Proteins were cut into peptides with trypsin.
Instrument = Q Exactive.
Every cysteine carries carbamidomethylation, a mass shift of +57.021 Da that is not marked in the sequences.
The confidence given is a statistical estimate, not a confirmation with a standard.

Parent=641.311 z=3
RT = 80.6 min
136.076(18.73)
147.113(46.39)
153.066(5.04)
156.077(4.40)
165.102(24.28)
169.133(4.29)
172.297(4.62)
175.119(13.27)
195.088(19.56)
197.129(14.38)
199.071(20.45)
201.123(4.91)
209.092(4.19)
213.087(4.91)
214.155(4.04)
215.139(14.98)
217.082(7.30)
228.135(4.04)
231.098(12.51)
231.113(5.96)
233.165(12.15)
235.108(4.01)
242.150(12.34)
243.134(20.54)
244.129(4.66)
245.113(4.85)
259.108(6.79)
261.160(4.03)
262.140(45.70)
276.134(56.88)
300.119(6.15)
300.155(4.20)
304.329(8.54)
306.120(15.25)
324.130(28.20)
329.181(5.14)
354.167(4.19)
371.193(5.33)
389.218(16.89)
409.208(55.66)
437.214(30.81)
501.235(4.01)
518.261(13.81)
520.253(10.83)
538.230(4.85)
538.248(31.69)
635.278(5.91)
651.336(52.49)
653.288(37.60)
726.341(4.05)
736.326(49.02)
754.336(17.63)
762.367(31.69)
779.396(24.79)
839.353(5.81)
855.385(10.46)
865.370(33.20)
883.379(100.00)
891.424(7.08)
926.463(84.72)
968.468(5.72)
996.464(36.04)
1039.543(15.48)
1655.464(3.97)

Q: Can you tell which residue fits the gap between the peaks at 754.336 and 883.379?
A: With a residue mass of 129.043, glutamate (E) matches the gap of 129.043.

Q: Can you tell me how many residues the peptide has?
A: The peptide has 16 residues.

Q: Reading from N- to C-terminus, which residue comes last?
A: Residue: lysine (K).

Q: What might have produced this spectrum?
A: HGELTDTEIFQLEFDK
Confidence: 99%
Runners-up: n/a

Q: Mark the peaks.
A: 147.113 = y1, 195.088 = b2, 197.129 = int. LT-H2O, 199.071 = int. TD-H2O, 213.087 = int. TE-H2O, 214.155 = int. QL-CO, 215.139 = int. LT, 217.082 = int. TD, 231.098 = int. TE, 233.165 = int. IF-CO, 242.150 = int. QL, 243.134 = int. EL, 244.129 = y2-H2O, 245.113 = y2-NH3, 261.160 = int. IF, 262.140 = y2, 276.134 = int. FQ, 300.155 = int. GEL, 306.120 = b3-H2O, 324.130 = b3, 371.193 = int. QLE, 389.218 = int. IFQ, 409.208 = y3, 437.214 = b4, 518.261 = int. EIFQ, 520.253 = b5-H2O, 538.248 = y4, 635.278 = b6-H2O, 651.336 = y5, 653.288 = b6, 726.341 = a7, 736.326 = b7-H2O, 754.336 = b7, 762.367 = y6-NH3, 779.396 = y6, 855.385 = a8, 865.370 = b8-H2O, 883.379 = b8, 926.463 = y7, 968.468 = a9, 996.464 = b9, 1039.543 = y8

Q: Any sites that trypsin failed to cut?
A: The peptide contains none.